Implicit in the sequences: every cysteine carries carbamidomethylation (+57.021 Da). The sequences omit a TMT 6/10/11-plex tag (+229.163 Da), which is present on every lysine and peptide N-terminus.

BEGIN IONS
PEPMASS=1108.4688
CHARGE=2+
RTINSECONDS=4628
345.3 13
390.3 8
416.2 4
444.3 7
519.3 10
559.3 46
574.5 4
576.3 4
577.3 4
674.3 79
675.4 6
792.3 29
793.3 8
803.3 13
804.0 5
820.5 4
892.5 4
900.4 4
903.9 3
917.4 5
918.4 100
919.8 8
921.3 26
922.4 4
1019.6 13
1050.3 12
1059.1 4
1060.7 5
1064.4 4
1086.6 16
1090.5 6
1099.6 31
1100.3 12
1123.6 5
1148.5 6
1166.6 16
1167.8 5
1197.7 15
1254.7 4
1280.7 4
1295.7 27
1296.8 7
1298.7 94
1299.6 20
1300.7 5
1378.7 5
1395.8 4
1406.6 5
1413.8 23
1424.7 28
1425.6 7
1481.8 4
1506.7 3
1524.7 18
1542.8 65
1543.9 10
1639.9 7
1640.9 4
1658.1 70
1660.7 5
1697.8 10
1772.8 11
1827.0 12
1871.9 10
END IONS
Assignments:
* 390.3 = y4
* 519.3 = y5 +E
* 792.3 = y8 +GSE
* 921.3 = y9 +E
* 1050.3 = y10 +E
* 1197.7 = y11 +F
* 1298.7 = y12 +T
* 1413.8 = y13 +D
* 1542.8 = y14 +E
* 1658.1 = y15 +D
* 1772.8 = y16 +D
* 1871.9 = y17 +V
* 345.3 = b1 +D
* 444.3 = b2 +V
* 559.3 = b3 +D
* 674.3 = b4 +D
* 803.3 = b5 +E
* 918.4 = b6 +D
* 1019.6 = b7 +T
* 1166.6 = b8 +F
* 1295.7 = b9 +E
* 1424.7 = b10 +E
* 1481.8 = b11 +G
* 1697.8 = b13 +SE
* 1827.0 = b14 +E
* 1280.7 = y12-H2O
* 1395.8 = y13-H2O
* 1524.7 = y14-H2O
* 1639.9 = y15-H2O
* 820.5 = y15-H2O^2+
* 900.4 = b6-H2O
* 1148.5 = b8-H2O
* 1406.6 = b10-H2O
* 416.2 = a2
* 1099.6 = parent-H2O^2+
* 675.4 = b4 iso1
* 793.3 = y8 iso1
* 922.4 = y9 iso1
* 1167.8 = b8 iso1
* 1296.8 = b9 iso1
* 1299.6 = y12 iso1
* 1425.6 = b10 iso1
* 1543.9 = y14 iso1
Proposed sequence: DVDDEDTFEEGSEESAGR
Posterior probability: 99%
Modifications: only the fixed ones; Monoisotopic mass: 2214.9239 Da; Precursor mass error: -0.4 ppm; Share of listed intensity explained: 89%; Bonds covered: 13 of 17; Protein match: Highly reducing polyketide synthase sdnO (PAPYR_8743, A0ABQ8UFG9); Observed mass: 2214.923 Da; Order not shown by the fragments: S12-E13, S15-R18

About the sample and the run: Origin (species): Paratrimastix pyriformis. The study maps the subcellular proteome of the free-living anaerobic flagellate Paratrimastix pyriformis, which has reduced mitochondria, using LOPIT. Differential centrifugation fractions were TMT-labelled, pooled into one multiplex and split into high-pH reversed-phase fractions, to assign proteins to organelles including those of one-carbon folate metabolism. Protease for the digest: trypsin. Instrument: Orbitrap Fusion; fragmentation: CID. Fragment m/z values are accurate only to about 0.5.